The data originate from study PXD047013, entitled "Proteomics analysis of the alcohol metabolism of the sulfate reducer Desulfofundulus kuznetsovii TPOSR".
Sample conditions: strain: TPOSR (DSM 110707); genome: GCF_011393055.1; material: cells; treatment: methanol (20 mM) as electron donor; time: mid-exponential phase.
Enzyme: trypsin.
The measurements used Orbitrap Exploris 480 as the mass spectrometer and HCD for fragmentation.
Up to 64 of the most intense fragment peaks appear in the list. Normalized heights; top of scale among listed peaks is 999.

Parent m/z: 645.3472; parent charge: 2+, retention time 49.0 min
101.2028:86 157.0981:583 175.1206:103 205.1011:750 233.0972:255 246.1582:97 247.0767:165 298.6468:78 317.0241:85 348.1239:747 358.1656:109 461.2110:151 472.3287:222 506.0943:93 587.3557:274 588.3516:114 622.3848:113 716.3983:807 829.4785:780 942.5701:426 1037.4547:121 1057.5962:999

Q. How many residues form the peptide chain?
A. 11 residues.

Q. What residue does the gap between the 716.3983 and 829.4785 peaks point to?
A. Observed 113.0802, residue mass 113.0841, matched to leucine or isoleucine (L/I).

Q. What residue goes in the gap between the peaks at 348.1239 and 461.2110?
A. A difference of 113.0871 is observed; it matches leucine or isoleucine (L/I), residue mass 113.0841.

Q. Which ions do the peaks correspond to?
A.
- y1 +R, 175.1206
- y2 +A, 246.1582
- y4 +LL, 472.3287
- y5 +D, 587.3557
- y6 +E, 716.3983
- y7 +L, 829.4785
- y8 +L, 942.5701
- y9 +D, 1057.5962
- b2 +TM, 233.0972
- b3 +D, 348.1239
- b4 +L, 461.2110
- a2, 205.1011
- int MD, 247.0767
- int LED, 358.1656

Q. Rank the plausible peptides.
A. TMDLLEDLLAR
Conf.: very strong
Not ruled out: none

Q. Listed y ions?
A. y1, y2, y4, y5, y6, y7, y8 and y9.

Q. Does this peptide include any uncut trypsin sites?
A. There are none.